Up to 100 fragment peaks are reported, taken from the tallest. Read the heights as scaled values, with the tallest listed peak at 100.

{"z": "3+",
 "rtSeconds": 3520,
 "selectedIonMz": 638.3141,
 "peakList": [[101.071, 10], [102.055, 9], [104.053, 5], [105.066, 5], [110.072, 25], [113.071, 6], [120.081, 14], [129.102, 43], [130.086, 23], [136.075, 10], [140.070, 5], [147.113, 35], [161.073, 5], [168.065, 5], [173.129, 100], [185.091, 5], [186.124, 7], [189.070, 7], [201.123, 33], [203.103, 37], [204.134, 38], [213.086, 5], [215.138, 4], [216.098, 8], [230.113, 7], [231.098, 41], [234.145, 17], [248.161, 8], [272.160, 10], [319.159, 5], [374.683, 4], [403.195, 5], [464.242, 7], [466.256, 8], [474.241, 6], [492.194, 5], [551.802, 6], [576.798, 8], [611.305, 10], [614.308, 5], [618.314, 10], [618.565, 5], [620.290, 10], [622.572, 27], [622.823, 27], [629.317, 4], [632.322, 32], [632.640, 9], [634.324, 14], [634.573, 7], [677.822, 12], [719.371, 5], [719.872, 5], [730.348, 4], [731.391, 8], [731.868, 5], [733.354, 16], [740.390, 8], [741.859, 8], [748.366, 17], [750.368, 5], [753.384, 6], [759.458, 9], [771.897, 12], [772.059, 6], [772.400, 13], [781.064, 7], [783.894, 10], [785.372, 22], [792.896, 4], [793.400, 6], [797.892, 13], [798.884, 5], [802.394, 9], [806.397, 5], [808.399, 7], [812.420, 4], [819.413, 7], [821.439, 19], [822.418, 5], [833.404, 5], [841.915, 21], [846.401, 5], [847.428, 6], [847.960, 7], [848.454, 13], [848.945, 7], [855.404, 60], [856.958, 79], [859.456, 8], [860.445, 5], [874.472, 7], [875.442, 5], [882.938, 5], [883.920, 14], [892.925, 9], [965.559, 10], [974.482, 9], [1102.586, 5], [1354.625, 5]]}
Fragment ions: 147.113: y1 +K; 234.145: y2 +S; 759.458: y6; 874.472: y7 +D; 576.798: y9++ +MF; 1354.625: y11 +SD; 677.822: y11++; 741.859: y12++ +Q; 785.372: y13++ +S; 841.915: y14++ +L; 231.098: b2 +TE; 883.920: b15++; 129.102: y1-H2O; 130.086: y1-NH3; 733.354: y12-NH3++; 833.404: y14-NH3++; 213.086: b2-H2O; 203.103: a2; 632.640: precursor-NH3+++; 101.071: Q immonium; 102.055: E immonium; 104.053: M immonium; 120.081: F immonium
Candidate: TELSQSDMFDQRLQSK - 90%
Modifications: none; Chemical formula: C79H129N23O30S; Precursor error: +10.9 ppm; Explained intensity: 29%; Taxon: Mus musculus; Observed mass: 1911.920 Da
Another precursor seems to contribute: SIAVTRPNNLVHFTESK (3+, m/z 638.35): 201.123: b2; 272.160: b3; 611.305: y5; 748.366: y6; 847.428: y7

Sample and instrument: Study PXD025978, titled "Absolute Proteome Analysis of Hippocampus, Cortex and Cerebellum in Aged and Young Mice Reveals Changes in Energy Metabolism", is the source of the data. Species: Mus musculus. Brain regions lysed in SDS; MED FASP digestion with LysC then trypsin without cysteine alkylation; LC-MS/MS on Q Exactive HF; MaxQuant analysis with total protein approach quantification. Experimental condition: strain: C57BL/10J; extract: SDS lysate, MED FASP LysC and trypsin digest. The proteins were cleaved with trypsin. Instrument: Q Exactive HF (fragmentation by HCD).